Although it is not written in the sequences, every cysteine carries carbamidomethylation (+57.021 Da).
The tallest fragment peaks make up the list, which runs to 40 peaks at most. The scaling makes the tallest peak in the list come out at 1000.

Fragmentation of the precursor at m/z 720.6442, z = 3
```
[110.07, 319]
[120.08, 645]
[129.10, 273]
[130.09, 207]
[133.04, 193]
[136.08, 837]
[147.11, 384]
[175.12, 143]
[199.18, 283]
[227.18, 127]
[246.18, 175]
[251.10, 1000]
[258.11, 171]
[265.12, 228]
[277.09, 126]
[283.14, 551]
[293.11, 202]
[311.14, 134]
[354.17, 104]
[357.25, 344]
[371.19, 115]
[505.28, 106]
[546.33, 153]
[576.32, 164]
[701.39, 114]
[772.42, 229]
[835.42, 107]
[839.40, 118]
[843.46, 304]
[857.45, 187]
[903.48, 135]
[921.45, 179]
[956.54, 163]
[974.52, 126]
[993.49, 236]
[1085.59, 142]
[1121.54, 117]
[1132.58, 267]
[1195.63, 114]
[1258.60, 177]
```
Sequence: DYM[Oxidation]EAFEHQSACVACVVK (0.90)
Mods: oxidation on M3; Formula: C91H138N24O31S3; Precursor mass error: -0.7 ppm; Explained intensity: 52%; Bond coverage: 8 of 17; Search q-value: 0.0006; Protein match: PCI domain-containing protein 2 homolog (LOC118268151, A0A2H1V6H7); Measured neutral mass: 2158.911 Da
Explained peaks:
  251.10 a2
  136.08 imm Y
  120.08 imm F
  147.11 y1
  110.07 imm H
  129.10 y1-H2O
  993.49 y9
  130.09 y1-NH3
  133.04 imm C(cam)
  1258.60 y11
  246.18 y2
  576.32 y5
  277.09 internal M[Oxidation]E
  1121.54 y10
  835.42 y7
  505.28 y4

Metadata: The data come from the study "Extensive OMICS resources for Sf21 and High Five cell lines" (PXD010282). Species listed for the study: Spodoptera frugiperda and Trichoplusia ni. Recorded for this sample: strain: Sf21; material: cells; extract: tryptic peptides, high pH reversed-phase prefractionated; method: MaxQuant Andromeda peak list, HCD FTMS. Peptides were generated by digestion with trypsin. The peak lists were processed by MaxQuant, which moves fragments of known charge to their 1+ m/z.